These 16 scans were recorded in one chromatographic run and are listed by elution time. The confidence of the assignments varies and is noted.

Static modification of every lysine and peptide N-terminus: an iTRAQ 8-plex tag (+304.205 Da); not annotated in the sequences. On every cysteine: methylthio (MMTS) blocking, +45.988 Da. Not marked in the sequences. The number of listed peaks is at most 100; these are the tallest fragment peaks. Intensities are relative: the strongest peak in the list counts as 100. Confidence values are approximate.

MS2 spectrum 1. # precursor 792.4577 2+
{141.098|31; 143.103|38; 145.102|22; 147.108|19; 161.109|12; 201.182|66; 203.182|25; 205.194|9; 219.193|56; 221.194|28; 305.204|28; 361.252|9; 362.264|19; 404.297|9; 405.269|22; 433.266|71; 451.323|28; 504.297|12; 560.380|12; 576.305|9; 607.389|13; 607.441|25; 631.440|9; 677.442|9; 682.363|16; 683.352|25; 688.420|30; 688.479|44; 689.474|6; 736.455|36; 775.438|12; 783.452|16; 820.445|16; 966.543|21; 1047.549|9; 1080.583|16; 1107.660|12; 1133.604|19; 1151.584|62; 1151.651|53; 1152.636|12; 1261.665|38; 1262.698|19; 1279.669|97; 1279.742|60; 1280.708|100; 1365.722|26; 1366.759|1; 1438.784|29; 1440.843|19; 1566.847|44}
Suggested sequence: QANTEERK
Estimated probability: 0.90
Calculated monoisotopic mass: 1582.8888 Da
Cleavages seen: 5 of 7
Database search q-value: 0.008
Neutral mass: 1582.901 Da
Residues whose order the peaks leave open: T4-E5, E6-R7
Explained peaks: b1 433.266 | y3 736.455 | y1 451.323 | a1 405.269 | y5 966.543 | y7-H2O 1133.604 | p-H2O 2+ 783.452 | y6 1080.583 | b2 504.297 | y7 2+ 576.305

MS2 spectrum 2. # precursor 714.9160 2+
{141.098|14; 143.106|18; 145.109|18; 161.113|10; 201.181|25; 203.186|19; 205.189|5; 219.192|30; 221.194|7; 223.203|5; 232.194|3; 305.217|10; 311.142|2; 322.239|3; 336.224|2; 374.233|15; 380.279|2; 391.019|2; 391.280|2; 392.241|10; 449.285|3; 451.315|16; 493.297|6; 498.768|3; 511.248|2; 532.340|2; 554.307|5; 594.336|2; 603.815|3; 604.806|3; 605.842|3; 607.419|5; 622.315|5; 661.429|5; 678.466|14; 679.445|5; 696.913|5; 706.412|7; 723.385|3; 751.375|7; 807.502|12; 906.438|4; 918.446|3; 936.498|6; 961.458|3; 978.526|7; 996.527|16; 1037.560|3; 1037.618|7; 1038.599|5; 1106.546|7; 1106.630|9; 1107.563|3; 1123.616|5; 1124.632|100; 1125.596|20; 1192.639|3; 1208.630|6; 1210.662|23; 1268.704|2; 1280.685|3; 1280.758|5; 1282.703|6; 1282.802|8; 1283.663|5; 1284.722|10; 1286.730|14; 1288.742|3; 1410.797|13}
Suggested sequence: STEEARK
Estimated probability: 0.90
Calculated monoisotopic mass: 1427.8194 Da
Cleavages seen: 6 of 6
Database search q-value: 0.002
Neutral mass: 1427.817 Da
Residues whose order the peaks leave open: none
Explained peaks: y1 451.315 | y3 678.466 | y4 807.502 | b1 392.241 | p-NH3 2+ 706.412 | b6 978.526 | b4 751.375 | b2 493.297 | y2 607.419 | y3-NH3 661.429 | a4 723.385 | a3 594.336

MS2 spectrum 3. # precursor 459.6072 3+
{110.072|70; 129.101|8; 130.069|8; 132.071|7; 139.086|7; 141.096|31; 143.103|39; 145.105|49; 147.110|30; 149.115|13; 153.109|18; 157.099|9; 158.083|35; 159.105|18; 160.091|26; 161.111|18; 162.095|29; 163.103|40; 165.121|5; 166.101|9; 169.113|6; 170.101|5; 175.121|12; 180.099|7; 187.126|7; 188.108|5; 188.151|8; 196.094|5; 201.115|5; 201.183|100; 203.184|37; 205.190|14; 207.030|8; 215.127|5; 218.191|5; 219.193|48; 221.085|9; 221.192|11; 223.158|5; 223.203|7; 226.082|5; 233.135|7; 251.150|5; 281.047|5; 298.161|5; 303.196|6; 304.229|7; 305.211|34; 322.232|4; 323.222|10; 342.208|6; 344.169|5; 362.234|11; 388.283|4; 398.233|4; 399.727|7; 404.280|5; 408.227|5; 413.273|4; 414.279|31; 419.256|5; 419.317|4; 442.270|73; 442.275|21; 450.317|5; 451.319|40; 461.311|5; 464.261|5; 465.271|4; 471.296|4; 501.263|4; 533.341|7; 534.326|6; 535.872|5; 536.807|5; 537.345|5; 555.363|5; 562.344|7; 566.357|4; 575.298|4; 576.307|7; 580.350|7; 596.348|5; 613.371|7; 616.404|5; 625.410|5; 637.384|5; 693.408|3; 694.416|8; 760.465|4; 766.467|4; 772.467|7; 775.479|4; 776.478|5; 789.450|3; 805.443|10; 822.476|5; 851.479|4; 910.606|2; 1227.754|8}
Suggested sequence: HLQGGEK
Estimated probability: 0.98
Calculated monoisotopic mass: 1375.8033 Da
Cleavages seen: 6 of 6
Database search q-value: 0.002
Neutral mass: 1375.800 Da
Residues whose order the peaks leave open: none
Explained peaks: b1 442.270 | immonium H 110.072 | y1 451.319 | intact tag 305.211 | a1 414.279 | y5-NH3 805.443 | y4 694.416 | y2 580.350 | y2-H2O 562.344 | b3 2+ 342.208 | b2 555.363 | b2-H2O 537.345 | y3 637.384 | y5 822.476

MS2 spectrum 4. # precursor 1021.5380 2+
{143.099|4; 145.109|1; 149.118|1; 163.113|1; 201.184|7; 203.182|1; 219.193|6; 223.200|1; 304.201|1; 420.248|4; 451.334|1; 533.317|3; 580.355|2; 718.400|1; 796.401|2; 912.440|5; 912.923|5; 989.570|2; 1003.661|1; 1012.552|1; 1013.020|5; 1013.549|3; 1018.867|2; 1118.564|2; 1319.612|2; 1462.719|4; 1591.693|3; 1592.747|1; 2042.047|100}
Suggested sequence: DLQGRDEQSEEK
Estimated probability: 0.90
Calculated monoisotopic mass: 2041.0537 Da
Cleavages seen: 4 of 11
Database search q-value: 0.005
Neutral mass: 2041.061 Da
Residues whose order the peaks leave open: D1-L2, Q3-G4, R5-E7, Q8-E10, E11-K12
Explained peaks: p 2042.047 | p-NH3 2+ 1013.020 | b10 1462.719 | b2 533.317 | y2 580.355 | b7 1118.564 | b4 718.400

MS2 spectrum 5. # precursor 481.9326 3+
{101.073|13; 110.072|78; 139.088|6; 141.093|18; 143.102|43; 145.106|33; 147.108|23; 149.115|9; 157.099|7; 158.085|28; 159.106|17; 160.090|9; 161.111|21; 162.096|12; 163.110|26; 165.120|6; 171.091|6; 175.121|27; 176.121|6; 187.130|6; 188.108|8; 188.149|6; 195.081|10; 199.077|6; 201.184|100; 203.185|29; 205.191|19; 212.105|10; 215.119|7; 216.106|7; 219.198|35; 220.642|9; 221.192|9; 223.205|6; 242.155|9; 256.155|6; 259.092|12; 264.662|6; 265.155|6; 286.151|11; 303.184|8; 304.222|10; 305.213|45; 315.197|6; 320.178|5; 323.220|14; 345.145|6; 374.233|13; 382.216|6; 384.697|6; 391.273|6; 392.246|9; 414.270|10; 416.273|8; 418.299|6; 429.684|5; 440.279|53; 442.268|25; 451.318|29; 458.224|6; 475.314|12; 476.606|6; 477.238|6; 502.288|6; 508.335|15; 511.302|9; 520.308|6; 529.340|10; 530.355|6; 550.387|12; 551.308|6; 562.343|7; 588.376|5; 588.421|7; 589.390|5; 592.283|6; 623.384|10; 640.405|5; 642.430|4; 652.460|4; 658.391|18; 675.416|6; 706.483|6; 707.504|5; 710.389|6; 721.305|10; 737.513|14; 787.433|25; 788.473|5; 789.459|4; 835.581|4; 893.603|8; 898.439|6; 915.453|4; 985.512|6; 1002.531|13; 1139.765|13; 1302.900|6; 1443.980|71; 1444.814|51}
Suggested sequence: HSQEELLQR
Estimated probability: 0.98
Calculated monoisotopic mass: 1442.7784 Da
Cleavages seen: 6 of 8
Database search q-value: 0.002
Neutral mass: 1442.776 Da
Residues whose order the peaks leave open: L6-Q8
Explained peaks: immonium H 110.072 | intact tag 305.213 | y1 175.121 | b1 442.268 | y6 787.433 | y5 658.391 | y8 1002.531 | y2-NH3 286.151 | a1 414.270 | y4 529.340 | b2-H2O 511.302 | b2-H2O 2+ 256.155 | y8-NH3 985.512 | b2 2+ 265.155 | b4-H2O 2+ 384.697 | b5 2+ 458.224 | b3-H2O 2+ 320.178 | b5 915.453

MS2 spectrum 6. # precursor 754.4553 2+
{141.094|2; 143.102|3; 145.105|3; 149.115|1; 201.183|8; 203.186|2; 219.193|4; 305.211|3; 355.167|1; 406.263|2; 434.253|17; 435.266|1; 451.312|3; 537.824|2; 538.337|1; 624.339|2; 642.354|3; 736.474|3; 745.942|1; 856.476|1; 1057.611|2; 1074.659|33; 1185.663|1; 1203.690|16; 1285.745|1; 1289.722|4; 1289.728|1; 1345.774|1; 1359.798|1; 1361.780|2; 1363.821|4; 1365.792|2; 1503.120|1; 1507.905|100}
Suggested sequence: EPEQLRK
Estimated probability: 0.40
Neutral mass: 1506.896 Da
Explained peaks: p 1507.905 | y6 1074.659 | b1 434.253 | y1 451.312 | intact tag 305.211 | a1 406.263 | y6 2+ 537.824 | b6 1057.611 | internal PEQLR 624.339 | p-NH3 2+ 745.942

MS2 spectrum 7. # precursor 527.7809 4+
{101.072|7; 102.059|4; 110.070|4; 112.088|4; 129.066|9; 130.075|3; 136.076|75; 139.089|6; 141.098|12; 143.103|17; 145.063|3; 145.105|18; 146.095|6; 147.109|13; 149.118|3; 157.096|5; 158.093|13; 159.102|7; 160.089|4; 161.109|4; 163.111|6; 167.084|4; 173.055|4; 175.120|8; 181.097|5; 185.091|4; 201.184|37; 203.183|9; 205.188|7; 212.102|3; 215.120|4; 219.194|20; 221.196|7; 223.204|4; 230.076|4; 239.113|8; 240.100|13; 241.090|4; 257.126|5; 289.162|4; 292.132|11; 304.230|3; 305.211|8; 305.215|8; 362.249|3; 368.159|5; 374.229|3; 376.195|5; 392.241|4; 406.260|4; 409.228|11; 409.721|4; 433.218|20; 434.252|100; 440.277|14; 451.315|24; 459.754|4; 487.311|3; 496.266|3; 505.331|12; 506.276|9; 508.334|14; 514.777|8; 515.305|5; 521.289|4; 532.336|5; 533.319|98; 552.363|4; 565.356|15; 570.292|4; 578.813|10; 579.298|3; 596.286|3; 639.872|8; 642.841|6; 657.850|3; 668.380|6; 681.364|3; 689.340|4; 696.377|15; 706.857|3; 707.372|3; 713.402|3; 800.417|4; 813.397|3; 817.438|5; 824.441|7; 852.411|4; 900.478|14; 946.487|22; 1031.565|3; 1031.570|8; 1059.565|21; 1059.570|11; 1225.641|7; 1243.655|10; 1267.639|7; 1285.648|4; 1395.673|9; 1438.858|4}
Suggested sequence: GRSPDELPSAGGDGGK
Estimated probability: 0.90
Calculated monoisotopic mass: 2107.1119 Da
Cleavages seen: 9 of 15
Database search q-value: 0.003
Neutral mass: 2107.094 Da
Residues whose order the peaks leave open: G1-D5, G11-D13
Explained peaks: y1 451.315 | b6 946.487 | y3 565.356 | y2 508.334 | b5 2+ 409.228 | b7 1059.570 | b8 2+ 578.813 | b9 1243.655 | a7 1031.570 | intact tag 305.211 | b9-H2O 1225.641 | b5 817.438 | b8-NH3 2+ 570.292 | immonium R-NH3 112.088 | b5-NH3 800.417 | b7-H2O 2+ 521.289 | b10 2+ 657.850

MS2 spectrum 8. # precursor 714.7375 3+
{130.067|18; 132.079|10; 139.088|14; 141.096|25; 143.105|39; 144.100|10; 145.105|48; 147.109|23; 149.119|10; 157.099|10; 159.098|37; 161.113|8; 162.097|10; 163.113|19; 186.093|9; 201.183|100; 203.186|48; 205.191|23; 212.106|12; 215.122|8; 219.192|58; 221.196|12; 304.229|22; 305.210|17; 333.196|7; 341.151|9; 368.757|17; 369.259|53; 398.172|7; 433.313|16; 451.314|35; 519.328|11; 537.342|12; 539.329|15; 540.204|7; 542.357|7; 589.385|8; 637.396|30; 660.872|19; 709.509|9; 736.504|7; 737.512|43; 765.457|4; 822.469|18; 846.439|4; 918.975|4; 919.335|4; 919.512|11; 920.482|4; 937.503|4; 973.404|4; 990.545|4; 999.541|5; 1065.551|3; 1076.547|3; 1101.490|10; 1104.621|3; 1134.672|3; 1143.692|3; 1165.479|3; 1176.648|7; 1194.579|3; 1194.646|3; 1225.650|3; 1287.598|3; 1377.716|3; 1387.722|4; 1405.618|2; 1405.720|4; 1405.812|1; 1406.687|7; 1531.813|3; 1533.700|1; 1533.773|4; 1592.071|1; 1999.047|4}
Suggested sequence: KPNEGADGQWK
Estimated probability: 0.99
Calculated monoisotopic mass: 2141.1997 Da
Cleavages seen: 8 of 10
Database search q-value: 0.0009
Neutral mass: 2141.191 Da
Residues whose order the peaks leave open: P2-E4
Explained peaks: b1 2+ 369.259 | b1 737.512 | y1 451.314 | y2 637.396 | b7 2+ 660.872 | y4 822.469 | intact tag 305.210 | b4 2+ 539.329 | a1 709.509 | y3 765.457 | b10 2+ 846.439 | y5-NH3 920.482 | y5 937.503 | y7 1065.551 | b5 1134.672

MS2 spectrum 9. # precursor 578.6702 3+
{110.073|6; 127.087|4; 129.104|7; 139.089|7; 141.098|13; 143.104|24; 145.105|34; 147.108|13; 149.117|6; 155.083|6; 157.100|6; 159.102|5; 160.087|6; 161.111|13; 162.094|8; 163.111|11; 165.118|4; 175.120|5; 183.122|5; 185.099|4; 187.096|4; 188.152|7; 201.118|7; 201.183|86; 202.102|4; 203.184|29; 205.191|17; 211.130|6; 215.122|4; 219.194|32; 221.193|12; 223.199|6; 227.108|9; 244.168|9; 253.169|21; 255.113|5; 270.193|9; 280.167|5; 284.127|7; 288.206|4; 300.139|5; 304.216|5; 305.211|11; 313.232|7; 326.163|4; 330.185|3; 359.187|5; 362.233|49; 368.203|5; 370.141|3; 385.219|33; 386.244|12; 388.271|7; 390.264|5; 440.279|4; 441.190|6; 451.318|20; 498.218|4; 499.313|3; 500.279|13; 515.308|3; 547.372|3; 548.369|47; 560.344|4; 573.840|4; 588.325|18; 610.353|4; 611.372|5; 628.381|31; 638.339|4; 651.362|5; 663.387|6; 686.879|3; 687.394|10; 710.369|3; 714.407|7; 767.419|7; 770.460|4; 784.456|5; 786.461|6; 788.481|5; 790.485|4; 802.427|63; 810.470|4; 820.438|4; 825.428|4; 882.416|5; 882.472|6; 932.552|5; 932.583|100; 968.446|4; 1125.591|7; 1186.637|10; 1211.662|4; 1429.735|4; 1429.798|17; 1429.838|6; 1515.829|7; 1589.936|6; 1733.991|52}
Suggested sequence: GPEVDIRDPK
Estimated probability: 0.99
Calculated monoisotopic mass: 1732.9933 Da
Cleavages seen: 7 of 9
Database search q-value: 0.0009
Neutral mass: 1732.989 Da
Residues whose order the peaks leave open: P2-E3, I6-R7
Explained peaks: y5 932.583 | b5 802.427 | p 1733.991 | b1 362.233 | y2 548.369 | internal DIR 385.219 | y1 451.318 | b3 588.325 | intact tag 305.211 | b4 687.394 | b8 1186.637 | y3 663.387 | a3 560.344 | y7 2+ 573.840 | y6-H2O 2+ 515.308 | y9 2+ 686.879

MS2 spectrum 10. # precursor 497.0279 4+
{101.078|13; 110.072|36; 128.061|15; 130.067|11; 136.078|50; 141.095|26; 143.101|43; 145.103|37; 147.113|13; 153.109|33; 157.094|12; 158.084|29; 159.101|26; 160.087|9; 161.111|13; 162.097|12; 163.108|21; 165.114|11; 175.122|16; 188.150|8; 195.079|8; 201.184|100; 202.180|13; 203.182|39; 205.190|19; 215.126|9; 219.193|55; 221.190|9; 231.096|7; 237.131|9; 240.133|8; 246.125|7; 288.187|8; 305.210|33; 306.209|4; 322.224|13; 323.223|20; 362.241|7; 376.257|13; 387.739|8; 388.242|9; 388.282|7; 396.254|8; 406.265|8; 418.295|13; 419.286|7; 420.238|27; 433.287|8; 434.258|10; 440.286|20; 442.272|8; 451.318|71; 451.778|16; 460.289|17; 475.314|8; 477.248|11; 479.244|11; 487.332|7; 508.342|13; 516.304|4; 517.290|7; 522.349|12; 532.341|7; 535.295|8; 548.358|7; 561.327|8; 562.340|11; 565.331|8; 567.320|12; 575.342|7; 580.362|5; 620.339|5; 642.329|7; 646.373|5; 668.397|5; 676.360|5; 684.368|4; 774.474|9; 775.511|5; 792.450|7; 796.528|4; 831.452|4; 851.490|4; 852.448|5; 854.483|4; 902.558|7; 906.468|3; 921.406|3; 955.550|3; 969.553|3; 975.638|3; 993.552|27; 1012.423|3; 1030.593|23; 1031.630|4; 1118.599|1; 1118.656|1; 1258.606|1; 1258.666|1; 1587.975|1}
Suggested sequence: RALEQQVEEM[Oxidation]K
Estimated probability: 0.85
Calculated monoisotopic mass: 1984.0873 Da
Cleavages seen: 7 of 10
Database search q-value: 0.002
Neutral mass: 1984.082 Da
Residues whose order the peaks leave open: R1-A2, E8-M10
Explained peaks: y1 451.318 | intact tag 305.210 | b6 1030.593 | b3 2+ 323.223 | b5 2+ 451.778 | b4 774.474 | b7 2+ 565.331 | b4 2+ 387.739 | b2 532.341

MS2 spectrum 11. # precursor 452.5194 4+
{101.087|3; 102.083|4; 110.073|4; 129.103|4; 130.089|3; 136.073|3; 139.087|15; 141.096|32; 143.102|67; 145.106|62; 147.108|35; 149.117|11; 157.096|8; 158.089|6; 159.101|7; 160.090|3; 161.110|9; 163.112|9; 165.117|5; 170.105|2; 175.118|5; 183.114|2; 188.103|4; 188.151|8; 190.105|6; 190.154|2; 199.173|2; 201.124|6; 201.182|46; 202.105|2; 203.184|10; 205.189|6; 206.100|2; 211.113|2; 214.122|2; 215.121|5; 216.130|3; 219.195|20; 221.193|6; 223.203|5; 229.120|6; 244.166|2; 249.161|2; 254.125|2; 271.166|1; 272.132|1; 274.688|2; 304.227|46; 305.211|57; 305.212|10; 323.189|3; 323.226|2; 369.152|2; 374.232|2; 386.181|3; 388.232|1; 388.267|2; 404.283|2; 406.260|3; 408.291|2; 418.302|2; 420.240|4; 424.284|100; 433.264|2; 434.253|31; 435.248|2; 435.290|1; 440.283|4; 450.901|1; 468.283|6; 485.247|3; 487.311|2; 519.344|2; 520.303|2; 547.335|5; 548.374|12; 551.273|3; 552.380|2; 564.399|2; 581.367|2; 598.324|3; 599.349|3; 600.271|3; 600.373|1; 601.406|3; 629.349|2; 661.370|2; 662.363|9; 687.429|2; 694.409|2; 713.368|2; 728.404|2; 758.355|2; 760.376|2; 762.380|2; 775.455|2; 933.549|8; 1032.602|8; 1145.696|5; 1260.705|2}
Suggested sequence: EIDLVNRDPK
Estimated probability: 0.90
Calculated monoisotopic mass: 1806.0461 Da
Cleavages seen: 6 of 9
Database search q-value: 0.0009
Neutral mass: 1806.048 Da
Residues whose order the peaks leave open: N6-D8, P9-K10
Explained peaks: intact tag 305.211 | b1 434.253 | y2 548.374 | b3 662.363 | y5 933.549 | y6 1032.602 | y7 1145.696 | b2 547.335 | a1 406.260 | b4 775.455 | y8 1260.705 | a2 519.344 | y2 2+ 274.688

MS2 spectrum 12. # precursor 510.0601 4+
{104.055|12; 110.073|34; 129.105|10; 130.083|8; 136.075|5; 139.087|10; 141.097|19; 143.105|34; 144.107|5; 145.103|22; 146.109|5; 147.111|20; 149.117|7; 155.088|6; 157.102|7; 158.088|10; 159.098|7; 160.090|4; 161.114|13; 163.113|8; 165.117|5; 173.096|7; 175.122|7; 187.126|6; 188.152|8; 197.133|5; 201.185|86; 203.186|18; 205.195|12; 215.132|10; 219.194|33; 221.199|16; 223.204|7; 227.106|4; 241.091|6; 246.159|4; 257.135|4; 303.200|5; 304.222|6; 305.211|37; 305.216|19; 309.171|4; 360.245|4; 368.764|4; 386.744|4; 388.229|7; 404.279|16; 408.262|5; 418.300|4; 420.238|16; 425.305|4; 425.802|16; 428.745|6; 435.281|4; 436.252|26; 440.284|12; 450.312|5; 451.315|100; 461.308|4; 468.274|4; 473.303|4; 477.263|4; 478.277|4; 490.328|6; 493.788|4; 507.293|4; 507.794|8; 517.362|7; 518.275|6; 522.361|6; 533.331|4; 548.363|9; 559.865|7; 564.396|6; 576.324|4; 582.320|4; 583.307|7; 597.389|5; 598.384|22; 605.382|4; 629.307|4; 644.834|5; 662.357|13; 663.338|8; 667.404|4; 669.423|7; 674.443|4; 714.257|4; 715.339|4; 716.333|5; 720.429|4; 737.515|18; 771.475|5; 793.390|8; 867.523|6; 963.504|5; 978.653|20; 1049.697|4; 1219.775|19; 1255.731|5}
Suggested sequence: KIQASTMAFK
Estimated probability: 0.99
Calculated monoisotopic mass: 2036.2220 Da
Cleavages seen: 7 of 9
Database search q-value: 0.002
Neutral mass: 2036.211 Da
Residues whose order the peaks leave open: S5-M7
Explained peaks: y1 451.315 | intact tag 305.211 | y2 598.384 | b3 978.653 | b6-H2O 1219.775 | b1 737.515 | b2 2+ 425.802 | immonium M 104.055 | y3 669.423 | b5-H2O 2+ 559.865 | b8 2+ 720.429 | b4 1049.697

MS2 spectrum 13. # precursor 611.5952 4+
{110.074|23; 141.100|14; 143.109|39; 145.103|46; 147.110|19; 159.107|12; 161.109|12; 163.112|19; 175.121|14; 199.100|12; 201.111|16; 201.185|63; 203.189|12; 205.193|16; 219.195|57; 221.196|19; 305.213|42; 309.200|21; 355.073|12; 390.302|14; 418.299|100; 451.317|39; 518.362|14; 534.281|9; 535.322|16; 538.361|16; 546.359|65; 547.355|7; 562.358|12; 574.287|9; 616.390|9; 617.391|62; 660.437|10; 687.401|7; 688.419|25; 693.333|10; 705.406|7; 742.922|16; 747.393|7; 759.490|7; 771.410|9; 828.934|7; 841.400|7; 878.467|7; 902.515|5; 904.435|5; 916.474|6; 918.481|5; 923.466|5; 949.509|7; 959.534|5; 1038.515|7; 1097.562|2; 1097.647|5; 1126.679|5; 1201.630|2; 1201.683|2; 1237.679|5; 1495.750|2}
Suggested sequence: LQAAVDGPMDKKEE
Estimated probability: 0.99
Calculated monoisotopic mass: 2442.3556 Da
Cleavages seen: 7 of 13
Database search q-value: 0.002
Neutral mass: 2442.352 Da
Residues whose order the peaks leave open: P8-E14
Explained peaks: b1 418.299 | b2 546.359 | b3 617.391 | intact tag 305.213 | b4 688.419 | y7 2+ 742.922 | a1 390.302 | a2 518.362 | y4-H2O 2+ 562.358 | y8 2+ 771.410 | y9 2+ 828.934 | y10 2+ 878.467 | y12 2+ 949.509 | b6 902.515 | b7 959.534

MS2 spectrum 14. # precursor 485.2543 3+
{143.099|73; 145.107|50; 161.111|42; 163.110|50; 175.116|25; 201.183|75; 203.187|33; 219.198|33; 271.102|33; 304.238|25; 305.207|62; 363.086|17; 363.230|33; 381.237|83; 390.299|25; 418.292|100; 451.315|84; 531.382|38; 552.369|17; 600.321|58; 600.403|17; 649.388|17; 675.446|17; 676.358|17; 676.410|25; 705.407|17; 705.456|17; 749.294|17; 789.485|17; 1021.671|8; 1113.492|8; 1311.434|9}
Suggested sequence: ILSSCCK
Estimated probability: 0.98
Calculated monoisotopic mass: 1452.7422 Da
Cleavages seen: 5 of 6
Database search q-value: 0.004
Neutral mass: 1452.741 Da
Residues whose order the peaks leave open: none
Explained peaks: b1 418.292 | y1 451.315 | y2 600.321 | b2 531.382 | a1 390.299 | b3-H2O 600.403 | b4 705.456

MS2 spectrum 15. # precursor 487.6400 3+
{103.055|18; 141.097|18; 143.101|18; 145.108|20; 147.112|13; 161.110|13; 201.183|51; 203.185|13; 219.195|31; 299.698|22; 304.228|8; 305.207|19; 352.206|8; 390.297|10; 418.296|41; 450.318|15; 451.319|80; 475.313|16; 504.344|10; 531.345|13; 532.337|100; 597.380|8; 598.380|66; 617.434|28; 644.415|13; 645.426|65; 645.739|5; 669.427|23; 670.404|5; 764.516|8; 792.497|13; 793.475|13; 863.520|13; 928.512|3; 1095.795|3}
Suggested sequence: IGGIFAFK
Estimated probability: 0.99
Calculated monoisotopic mass: 1459.9012 Da
Cleavages seen: 7 of 7
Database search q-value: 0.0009
Neutral mass: 1459.898 Da
Residues whose order the peaks leave open: none
Explained peaks: b3 532.337 | y1 451.319 | y2 598.380 | b4 645.426 | b1 418.296 | y3 669.427 | y2 2+ 299.698 | b2 475.313 | b6 863.520 | b5 792.497 | a3 504.344 | a1 390.297

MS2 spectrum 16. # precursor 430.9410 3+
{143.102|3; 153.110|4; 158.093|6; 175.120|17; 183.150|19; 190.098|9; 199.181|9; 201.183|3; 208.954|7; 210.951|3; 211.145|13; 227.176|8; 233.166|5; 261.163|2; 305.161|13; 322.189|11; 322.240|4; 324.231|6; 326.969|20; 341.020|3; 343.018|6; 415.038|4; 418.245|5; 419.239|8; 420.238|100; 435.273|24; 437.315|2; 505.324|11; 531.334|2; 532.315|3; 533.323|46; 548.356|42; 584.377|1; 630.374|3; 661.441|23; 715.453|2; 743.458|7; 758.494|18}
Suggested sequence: DLPLLLFR
Estimated probability: 0.99
Calculated monoisotopic mass: 1289.8014 Da
Cleavages seen: 7 of 7
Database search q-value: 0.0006
Neutral mass: 1289.801 Da
Residues whose order the peaks leave open: none
Explained peaks: b1 420.238 | b2 533.323 | y4 548.356 | y3 435.273 | y5 661.441 | internal LP-CO 183.150 | y6 758.494 | y1 175.120 | y2-NH3 305.161 | internal LP 211.145 | a2 505.324 | y2 322.189 | internal LL-CO 199.181 | internal LL 227.176 | b4 743.458 | y1-NH3 158.093 | internal LPL 324.231 | y3-NH3 418.245 | b3 630.374 | y4-NH3 531.334 | internal LPLL 437.315

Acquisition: The sample analysed here came from Homo sapiens. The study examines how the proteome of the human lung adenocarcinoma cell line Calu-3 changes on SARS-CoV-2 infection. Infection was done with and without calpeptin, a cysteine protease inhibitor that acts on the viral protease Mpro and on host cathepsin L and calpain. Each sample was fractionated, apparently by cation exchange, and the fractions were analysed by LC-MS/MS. Conditions of this sample: strain: Calu-3; material: cells. enzyme=trypsin. The mass spectrometer was TripleTOF 5600.